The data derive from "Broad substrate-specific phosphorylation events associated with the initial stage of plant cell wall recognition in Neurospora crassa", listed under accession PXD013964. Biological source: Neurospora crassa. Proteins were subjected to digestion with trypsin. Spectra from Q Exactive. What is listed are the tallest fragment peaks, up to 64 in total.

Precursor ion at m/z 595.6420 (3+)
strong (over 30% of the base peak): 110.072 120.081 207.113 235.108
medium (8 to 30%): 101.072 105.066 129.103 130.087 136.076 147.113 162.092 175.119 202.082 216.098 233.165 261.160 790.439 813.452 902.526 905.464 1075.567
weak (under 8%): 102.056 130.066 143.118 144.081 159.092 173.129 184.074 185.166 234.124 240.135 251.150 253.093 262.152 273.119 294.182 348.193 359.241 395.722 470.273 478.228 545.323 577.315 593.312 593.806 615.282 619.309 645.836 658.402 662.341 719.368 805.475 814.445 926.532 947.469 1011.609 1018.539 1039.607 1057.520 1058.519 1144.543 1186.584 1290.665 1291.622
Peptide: SFLFSQGLDGRPWFK
Chance of being right: 99%
Chemical formula: C86H121N21O21
Share of listed intensity explained: 60%
Bonds covered: 10 of 14
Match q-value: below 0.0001
Organism: Neurospora crassa
Neutral mass: 1783.904 Da
Assigned peaks: 147.113 = y1, 294.182 = y2, 577.315 = y4, 790.439 = y6, 395.722 = y6^2, 905.464 = y7, 1018.539 = y8, 1075.567 = y9, 1290.665 = y11, 645.836 = y11^2, 719.368 = y12^2, 235.108 = b2, 348.193 = b3, 129.103 = y1-H2O, 130.087 = y1-NH3, 593.312 = y10-H2O^2, 593.806 = y10-NH3^2, 207.113 = a2, 216.098 = SQ internal, 233.165 = FL-CO internal, 261.160 = FL internal, 273.119 = SQG internal, 101.072 = imm. Q, 120.081 = imm. F, 159.092 = imm. W